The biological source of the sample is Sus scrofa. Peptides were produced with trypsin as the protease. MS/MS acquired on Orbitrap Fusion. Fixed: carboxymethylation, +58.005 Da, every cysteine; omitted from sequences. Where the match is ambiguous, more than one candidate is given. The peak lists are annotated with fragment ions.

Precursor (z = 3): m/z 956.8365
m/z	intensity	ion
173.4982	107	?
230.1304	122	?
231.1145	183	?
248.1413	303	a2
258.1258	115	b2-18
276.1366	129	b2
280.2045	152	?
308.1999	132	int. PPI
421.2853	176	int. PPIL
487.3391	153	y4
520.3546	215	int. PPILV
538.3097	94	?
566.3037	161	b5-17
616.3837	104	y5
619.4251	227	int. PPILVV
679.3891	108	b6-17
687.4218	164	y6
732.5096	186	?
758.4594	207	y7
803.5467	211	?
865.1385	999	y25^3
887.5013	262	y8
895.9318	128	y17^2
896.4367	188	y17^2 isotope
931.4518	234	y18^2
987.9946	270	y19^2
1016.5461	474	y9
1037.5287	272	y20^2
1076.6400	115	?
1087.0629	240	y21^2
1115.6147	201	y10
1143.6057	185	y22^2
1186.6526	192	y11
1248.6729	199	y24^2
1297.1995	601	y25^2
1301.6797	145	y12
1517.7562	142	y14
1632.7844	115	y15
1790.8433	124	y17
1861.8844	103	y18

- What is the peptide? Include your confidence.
  QFPPILVVLASADSEDAVEEAAEALRK
Confidence in the match: high, 99%